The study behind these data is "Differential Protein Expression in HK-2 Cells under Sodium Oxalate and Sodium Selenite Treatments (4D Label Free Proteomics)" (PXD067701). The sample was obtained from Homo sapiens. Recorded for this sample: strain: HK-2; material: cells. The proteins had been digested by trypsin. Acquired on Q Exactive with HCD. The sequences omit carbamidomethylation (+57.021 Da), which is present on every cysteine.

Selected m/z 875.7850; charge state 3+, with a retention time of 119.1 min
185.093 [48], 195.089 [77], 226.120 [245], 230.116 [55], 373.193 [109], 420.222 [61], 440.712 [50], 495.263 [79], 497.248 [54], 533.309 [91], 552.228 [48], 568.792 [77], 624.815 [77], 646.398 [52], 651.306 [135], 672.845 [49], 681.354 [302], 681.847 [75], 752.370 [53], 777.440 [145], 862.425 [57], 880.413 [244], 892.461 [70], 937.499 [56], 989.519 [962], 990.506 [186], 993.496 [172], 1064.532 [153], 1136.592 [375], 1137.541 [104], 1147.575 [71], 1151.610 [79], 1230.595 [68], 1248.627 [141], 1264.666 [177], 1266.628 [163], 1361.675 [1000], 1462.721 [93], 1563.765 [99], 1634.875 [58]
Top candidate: GHNGWVTQIAT[Dehydrated]TP[Oxidation]QFPDMILSASR
Estimated probability: 40%
Alternative assignments: other [60%]
Assigned peaks: 185.093 internal-T[Dehydrated]T, 195.089 b2, 230.116 internal-TQ, 373.193 internal-QFP, 420.222 y4, 440.712 b8²⁺, 495.263 y9²⁺, 497.248 b9²⁺, 533.309 y5, 552.228 b5, 568.792 y10²⁺, 624.815 b12²⁺, 646.398 y6, 651.306 b6, 777.440 y7, 880.413 b8, 892.461 y8, 937.499 y17²⁺, 989.519 y9, 993.496 b9, 1064.532 b10, 1136.592 y10, 1147.575 b11, 1230.595 b12-H2O, 1248.627 b12, 1264.666 y11, 1361.675 b13